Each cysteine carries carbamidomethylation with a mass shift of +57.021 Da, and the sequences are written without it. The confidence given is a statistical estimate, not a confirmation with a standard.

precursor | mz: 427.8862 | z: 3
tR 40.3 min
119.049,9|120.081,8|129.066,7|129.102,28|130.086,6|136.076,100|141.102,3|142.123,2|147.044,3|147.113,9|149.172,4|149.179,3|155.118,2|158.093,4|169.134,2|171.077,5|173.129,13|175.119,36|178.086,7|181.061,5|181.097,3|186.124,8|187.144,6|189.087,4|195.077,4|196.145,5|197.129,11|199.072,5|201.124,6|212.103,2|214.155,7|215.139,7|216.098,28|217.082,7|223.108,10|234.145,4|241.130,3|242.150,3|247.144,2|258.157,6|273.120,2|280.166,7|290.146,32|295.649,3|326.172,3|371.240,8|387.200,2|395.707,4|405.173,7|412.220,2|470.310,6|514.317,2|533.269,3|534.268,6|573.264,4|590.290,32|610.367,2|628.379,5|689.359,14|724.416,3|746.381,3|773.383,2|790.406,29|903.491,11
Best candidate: YSQITVGKDDR, probability 99%
Molecular formula: C54H88N16O20; Monoisotopic mass: 1280.6361 Da; Bond coverage: 8 of 10; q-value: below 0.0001; Protein: Bacterial sugar transferase (wcfS, D5RFH4); Position in protein: 66-76; Organism: Fusobacterium nucleatum; Precursor neutral mass: 1280.637 Da
Peak annotations: imm(Y) (136.08) | y(1)-NH3 (158.09) | internal TV-CO (173.13) | y(1) (175.12) | internal GK (186.12) | internal IT-CO (187.14) | internal IT-H2O (197.13) | internal TV (201.12) | internal QI-CO (214.16) | internal IT (215.14) | internal SQ (216.10) | a(2) (223.11) | internal QI (242.15) | y(2)-NH3 (273.12) | y(2) (290.15) | y(5)^2 (295.65) | y(7)^2 (395.71) | y(3) (405.17) | y(4) (533.27) | y(5)-NH3 (573.26) | y(5) (590.29) | y(6) (689.36) | y(7)-NH3 (773.38) | y(7) (790.41) | y(8) (903.49)

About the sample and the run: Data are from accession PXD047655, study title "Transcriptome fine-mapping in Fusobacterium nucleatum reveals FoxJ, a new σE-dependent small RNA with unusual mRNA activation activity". The material is from Fusobacterium nucleatum subsp. nucleatum ATCC 23726. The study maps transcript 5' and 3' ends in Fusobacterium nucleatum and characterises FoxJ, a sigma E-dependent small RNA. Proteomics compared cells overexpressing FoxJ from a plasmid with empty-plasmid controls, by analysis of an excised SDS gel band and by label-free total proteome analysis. Sample conditions: strain: ATCC 23726; material: cells; genome: NZ_CP028109.1. The proteins had been digested by trypsin. Acquisition: HCD on Orbitrap Fusion.